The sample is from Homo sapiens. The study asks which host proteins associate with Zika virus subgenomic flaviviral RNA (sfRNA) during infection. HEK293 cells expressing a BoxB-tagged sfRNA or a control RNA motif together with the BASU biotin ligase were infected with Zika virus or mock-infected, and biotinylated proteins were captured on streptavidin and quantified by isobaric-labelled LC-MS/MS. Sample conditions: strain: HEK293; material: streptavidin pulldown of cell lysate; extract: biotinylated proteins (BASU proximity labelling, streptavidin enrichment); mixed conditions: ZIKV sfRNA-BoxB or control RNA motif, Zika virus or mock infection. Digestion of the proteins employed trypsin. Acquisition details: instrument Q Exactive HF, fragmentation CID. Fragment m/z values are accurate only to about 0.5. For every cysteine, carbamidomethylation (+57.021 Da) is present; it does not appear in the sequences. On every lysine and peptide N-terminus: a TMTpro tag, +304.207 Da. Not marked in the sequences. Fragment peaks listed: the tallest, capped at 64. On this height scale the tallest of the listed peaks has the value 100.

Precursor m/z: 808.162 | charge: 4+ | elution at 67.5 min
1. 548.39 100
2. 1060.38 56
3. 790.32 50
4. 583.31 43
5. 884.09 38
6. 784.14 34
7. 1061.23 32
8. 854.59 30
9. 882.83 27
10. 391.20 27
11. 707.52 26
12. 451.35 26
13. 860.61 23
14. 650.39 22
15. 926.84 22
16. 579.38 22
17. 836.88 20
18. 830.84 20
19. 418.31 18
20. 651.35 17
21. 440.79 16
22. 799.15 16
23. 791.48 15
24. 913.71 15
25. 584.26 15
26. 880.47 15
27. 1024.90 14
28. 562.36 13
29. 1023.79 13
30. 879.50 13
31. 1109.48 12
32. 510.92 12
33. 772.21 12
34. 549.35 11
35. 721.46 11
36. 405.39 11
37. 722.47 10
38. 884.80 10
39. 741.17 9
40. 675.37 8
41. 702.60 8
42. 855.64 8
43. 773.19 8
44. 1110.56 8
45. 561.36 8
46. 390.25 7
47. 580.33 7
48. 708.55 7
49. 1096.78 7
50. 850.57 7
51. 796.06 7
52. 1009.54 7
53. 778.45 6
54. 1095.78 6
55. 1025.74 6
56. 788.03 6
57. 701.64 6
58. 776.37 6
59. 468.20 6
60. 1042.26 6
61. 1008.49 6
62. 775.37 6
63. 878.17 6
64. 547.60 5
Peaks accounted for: none made
Likeliest peptide: no reliable match
Neutral mass: 3228.619 Da